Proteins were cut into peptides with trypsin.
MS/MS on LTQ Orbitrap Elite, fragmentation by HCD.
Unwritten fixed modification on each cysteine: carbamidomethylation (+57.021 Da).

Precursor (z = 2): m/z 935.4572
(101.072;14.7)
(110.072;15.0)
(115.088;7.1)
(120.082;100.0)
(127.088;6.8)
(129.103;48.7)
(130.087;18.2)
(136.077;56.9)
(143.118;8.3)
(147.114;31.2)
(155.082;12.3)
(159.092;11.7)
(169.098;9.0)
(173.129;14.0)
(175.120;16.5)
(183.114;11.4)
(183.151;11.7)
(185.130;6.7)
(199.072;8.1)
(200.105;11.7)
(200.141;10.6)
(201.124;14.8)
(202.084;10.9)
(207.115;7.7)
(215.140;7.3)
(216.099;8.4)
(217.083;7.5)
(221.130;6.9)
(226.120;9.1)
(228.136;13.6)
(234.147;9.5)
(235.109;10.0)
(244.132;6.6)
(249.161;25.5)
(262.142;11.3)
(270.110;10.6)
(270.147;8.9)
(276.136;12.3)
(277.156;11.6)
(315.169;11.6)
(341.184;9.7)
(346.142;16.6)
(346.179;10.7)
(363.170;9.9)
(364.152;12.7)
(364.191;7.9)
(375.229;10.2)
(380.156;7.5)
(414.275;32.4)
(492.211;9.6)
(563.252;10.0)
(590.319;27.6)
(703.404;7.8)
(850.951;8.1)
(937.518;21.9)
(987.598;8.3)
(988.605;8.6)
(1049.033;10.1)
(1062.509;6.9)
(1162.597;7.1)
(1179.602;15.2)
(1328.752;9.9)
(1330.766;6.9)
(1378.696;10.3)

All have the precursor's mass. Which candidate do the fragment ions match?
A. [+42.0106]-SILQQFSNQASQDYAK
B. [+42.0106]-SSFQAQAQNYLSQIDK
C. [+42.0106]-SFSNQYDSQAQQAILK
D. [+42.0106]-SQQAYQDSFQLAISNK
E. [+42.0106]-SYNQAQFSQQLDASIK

Answer: B

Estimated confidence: confident
Assignments:
120.082: imm(F)
136.077: imm(Y)
129.103: y1-H2O
147.114: y1
590.319: y5
130.087: y1-NH3
346.142: b3-H2O
1179.602: y10
101.072: imm(Q)
364.152: b3
262.142: y2
346.179: int. YLS-H2O
1378.696: y12
375.229: y3
563.252: b5
363.170: int. SFQ
492.211: b4
199.072: b2-H2O
364.191: int. YLS
703.404: y6
217.083: b2
1162.597: y10-NH3
244.132: y2-H2O